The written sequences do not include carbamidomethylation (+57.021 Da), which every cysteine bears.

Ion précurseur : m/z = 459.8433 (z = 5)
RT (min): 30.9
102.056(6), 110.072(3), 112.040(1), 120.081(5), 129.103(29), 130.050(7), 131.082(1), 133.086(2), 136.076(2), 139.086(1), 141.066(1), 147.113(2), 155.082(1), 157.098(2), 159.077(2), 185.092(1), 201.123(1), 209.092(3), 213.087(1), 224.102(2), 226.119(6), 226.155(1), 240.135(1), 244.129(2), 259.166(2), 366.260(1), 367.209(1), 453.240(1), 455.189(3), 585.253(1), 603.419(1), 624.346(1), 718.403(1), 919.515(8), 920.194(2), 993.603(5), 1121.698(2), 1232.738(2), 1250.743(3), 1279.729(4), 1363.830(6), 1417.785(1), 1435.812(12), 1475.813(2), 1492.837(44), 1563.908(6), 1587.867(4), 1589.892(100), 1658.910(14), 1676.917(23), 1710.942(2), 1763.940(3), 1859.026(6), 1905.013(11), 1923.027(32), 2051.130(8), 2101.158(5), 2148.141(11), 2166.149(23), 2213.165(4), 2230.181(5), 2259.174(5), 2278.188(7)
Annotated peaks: 147.113 (y1 +K); 603.419 (y5); 366.260 (y6^2+ +K); 993.603 (y8 +FD); 1121.698 (y9 +K); 1250.743 (y10 +E); 1363.830 (y11 +I); 1563.908 (y13 +AE); 1710.942 (y14 +M[+15.9949]); 1923.027 (y16 +PD); 2051.130 (y17 +K); 2166.149 (y18 +D); 130.050 (b1 +[+42.0106]-S); 585.253 (b5); 129.103 (y1-H2O); 1232.738 (y10-H2O); 1859.026 (y16-CH4SO); 1905.013 (y16-H2O); 2148.141 (y18-H2O); 102.056 (a1); 120.081 (immonium F)
Peptide: [+42.0106]-SDKPDM[+15.9949]AEIEKFDKSKLKK
Chance of being right: 99%
Molecular formula: C100H167N25O34S
Precursor mass error: -1.2 ppm
Explained intensity: 37%
Cleavages seen: 12 of 18
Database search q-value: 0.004
From protein: Thymosin beta-4 (TMSB4X, P62328)
Residues: 2-20
Protein's organism: Homo sapiens
Stretches of unproven order: P4-D5, A7-E8, F12-D13, S15-K18

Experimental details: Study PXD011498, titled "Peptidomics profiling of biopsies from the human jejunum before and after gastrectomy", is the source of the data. Origin (species): Homo sapiens. Recorded for this sample: material: jejunum biopsy tissue; extract: peptides, guanidine HCl homogenate, acetonitrile precipitation, HLB solid phase extraction, reduced and alkylated. Digestion protocol: none (no protease). The experiment used Q Exactive as its mass spectrometer.